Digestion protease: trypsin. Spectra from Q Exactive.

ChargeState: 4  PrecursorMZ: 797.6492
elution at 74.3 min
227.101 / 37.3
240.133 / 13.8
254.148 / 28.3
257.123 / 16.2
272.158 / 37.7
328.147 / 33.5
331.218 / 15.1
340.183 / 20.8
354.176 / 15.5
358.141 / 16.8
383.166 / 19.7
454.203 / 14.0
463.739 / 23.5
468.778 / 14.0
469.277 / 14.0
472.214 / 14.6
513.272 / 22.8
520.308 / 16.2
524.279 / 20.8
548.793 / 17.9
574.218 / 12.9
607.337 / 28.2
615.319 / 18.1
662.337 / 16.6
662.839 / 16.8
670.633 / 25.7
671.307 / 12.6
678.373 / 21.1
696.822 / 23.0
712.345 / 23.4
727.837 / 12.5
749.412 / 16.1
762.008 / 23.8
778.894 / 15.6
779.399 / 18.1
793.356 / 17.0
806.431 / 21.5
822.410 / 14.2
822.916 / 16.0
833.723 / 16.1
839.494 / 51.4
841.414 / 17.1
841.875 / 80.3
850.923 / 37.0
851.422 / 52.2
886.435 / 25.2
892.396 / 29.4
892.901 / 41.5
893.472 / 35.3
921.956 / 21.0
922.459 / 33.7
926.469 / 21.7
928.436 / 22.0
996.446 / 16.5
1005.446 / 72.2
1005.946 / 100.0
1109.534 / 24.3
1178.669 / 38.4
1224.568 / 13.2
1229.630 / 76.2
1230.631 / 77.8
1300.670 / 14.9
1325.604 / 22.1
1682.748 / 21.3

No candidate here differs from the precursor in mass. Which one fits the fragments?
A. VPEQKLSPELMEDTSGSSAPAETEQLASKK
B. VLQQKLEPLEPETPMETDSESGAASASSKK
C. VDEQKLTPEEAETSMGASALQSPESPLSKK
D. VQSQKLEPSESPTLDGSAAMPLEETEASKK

Answer: B, VLQQKLEPLEPETPMETDSESGAASASSKK. Counting the matched b and y ions gives 0 for A, 20 for B, 1 for C and 0 for D.

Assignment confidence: 99%
Ions assigned: 520.31 = y5, 607.34 = y6, 678.37 = y7, 749.41 = y8, 806.43 = y9, 893.47 = y10, 1109.53 = y12, 1224.57 = y13, 1325.60 = y14, 727.84 = y15^2, 793.36 = y16^2, 1682.75 = y17, 841.88 = y17^2, 892.40 = y18^2, 1005.45 = y20^2, 670.63 = y20^3, 469.28 = b4, 839.49 = b7, 468.78 = b8^2, 1178.67 = b10, 996.45 = y20-H2O^2, 328.15 = internal PET, 340.18 = internal LEP, 358.14 = internal PME, 574.22 = internal PMETD, 892.90 = y18^2 iso1, 1005.95 = y20^2 iso1